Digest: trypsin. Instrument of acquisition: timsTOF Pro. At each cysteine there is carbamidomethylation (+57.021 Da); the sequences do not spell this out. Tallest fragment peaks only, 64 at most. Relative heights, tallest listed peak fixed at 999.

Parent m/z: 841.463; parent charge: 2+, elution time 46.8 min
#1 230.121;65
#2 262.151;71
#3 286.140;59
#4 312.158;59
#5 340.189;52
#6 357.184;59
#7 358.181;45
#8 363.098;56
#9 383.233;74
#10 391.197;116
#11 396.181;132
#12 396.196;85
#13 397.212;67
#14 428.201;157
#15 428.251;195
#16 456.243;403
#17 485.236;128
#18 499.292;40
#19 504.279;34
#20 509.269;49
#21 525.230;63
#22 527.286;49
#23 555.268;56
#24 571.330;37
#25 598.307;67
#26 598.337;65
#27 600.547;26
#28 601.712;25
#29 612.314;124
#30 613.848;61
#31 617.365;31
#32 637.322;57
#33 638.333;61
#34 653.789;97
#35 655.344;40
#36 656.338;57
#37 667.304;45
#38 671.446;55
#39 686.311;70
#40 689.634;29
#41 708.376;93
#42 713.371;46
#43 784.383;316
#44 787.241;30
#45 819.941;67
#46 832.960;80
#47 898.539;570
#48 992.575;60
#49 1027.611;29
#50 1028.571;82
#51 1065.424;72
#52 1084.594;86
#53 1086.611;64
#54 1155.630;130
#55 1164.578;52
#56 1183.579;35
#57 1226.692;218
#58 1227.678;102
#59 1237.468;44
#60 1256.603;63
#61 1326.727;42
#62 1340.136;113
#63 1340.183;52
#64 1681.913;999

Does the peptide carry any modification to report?
Negative.

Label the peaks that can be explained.
262.151 = y2, 391.197 = y3, 504.279 = y4, 617.365 = y5, 898.539 = y8, 1084.594 = y10, 1155.630 = y11, 1226.692 = y12, 613.848 = y12^2, 286.140 = b3, 456.243 = b5, 527.286 = b6, 655.344 = b8, 784.383 = b9, 509.269 = b6-H2O, 637.322 = b8-H2O, 428.251 = a5, 499.292 = a6, 832.960 = prec-NH3^2, 1681.913 = prec, 340.189 = EPL internal, 397.212 = GEPL internal

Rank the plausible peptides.
LGDAVAAGEPLALIESR - confident

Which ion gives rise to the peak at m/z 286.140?
m/z 286.140 corresponds to b3, i.e. the first 3 residues (LGD), charge 1+.